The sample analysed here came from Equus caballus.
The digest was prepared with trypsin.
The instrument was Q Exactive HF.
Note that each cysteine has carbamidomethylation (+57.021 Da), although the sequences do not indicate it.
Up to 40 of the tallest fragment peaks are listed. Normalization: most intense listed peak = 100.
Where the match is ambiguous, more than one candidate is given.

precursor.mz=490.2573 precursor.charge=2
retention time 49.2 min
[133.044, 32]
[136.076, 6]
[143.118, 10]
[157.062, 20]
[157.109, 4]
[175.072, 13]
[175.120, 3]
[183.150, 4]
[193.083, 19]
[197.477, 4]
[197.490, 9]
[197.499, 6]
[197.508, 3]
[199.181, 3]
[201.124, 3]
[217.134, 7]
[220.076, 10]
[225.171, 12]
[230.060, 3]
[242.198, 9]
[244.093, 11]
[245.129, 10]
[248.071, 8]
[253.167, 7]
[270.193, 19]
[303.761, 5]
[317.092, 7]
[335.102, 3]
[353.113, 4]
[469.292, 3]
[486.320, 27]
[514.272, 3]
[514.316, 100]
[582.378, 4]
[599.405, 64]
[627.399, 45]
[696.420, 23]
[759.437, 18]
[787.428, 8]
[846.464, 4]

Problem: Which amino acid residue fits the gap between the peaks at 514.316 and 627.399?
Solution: A gap of 113.083 fits leucine or isoleucine (L/I), residue mass 113.084.

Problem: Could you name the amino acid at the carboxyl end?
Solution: Serine (S).

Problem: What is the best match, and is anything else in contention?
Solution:
  RLPFICSS 98%

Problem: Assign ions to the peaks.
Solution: 133.044 is immonium C(cam) | 175.072 is y2-H2O | 193.083 is y2 | 217.134 is internal PF-CO | 220.076 is internal CS-CO | 230.060 is internal CS-H2O | 242.198 is a2 | 245.129 is internal PF | 248.071 is internal CS | 253.167 is b2-NH3 | 270.193 is b2 | 335.102 is y3-H2O | 353.113 is y3 | 486.320 is a4 | 514.316 is b4 | 599.405 is a5 | 627.399 is b5 | 759.437 is a6 | 787.428 is b6